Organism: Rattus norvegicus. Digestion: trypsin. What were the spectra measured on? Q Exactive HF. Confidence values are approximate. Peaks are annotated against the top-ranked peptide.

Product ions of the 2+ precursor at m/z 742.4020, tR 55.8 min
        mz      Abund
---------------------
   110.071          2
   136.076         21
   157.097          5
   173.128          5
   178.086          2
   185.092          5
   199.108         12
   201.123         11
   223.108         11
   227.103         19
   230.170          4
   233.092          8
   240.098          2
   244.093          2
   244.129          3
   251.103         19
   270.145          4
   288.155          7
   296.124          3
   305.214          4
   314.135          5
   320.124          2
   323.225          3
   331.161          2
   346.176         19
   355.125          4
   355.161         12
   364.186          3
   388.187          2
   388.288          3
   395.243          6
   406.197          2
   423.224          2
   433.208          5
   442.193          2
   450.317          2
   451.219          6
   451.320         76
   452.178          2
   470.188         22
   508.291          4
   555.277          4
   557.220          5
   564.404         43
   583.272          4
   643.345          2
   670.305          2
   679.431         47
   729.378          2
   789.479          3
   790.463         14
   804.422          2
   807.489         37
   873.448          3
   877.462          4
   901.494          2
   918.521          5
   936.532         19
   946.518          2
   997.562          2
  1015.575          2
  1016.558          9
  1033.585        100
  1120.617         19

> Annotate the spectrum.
[(136.076, "Imm-Y"), (157.097, "int(SP-CO)"), (173.128, "int(SL-CO)"), (185.092, "int(SP)"), (199.108, "int(PE-CO)"), (201.123, "int(SL)"), (223.108, "a2"), (227.103, "int(PE)"), (233.092, "b2-H2O"), (244.093, "int(QD)"), (251.103, "b2"), (270.145, "int(SLS-H2O)"), (288.155, "int(SLS)"), (296.124, "int(SPE-H2O)"), (305.214, "intact tag"), (314.135, "int(SPE)"), (346.176, "b3-H2O"), (355.161, "int(PEQ)"), (364.186, "b3"), (423.224, "a4"), (433.208, "b4-H2O"), (442.193, "int(SPEQ)"), (451.219, "b4"), (451.320, "y1"), (470.188, "int(PEQD)"), (508.291, "y6-H2O++"), (564.404, "y2"), (583.272, "int(PEQDI)"), (679.431, "y3"), (789.479, "y4-H2O"), (790.463, "y4-NH3"), (807.489, "y4"), (918.521, "y5-H2O"), (936.532, "y5"), (1015.575, "y6-H2O"), (1016.558, "y6-NH3"), (1033.585, "y6"), (1120.617, "y7")]

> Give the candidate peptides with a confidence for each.
1. YSLSPEQDIK[+304.2071] (confidence 0.99)

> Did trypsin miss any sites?
Missed sites: 0.